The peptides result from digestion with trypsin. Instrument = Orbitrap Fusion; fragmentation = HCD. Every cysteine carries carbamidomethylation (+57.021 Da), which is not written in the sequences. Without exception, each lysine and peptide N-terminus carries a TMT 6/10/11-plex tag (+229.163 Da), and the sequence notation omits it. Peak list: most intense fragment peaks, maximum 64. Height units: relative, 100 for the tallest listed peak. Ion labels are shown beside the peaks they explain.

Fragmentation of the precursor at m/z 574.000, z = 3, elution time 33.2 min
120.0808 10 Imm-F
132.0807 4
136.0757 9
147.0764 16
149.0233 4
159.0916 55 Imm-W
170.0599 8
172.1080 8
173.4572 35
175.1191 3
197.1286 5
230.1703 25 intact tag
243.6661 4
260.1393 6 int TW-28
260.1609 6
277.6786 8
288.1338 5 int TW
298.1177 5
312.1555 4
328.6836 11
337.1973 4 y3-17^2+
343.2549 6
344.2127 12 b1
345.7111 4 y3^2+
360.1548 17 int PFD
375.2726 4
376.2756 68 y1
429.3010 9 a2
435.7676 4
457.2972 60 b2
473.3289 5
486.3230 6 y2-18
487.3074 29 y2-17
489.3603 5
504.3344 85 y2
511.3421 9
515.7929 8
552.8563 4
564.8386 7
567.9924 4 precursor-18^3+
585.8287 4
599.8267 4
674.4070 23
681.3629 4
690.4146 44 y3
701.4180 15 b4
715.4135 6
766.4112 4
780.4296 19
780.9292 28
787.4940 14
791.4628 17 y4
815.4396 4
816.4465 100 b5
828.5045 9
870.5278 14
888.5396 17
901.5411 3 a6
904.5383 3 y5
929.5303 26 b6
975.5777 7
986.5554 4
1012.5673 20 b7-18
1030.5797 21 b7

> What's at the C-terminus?
Lysine, K.

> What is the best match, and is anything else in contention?
NLPFDLTWQK, 99%

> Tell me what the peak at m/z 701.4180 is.
m/z 701.4180 = b4; the first 4 residues (NLPF), charge 1+.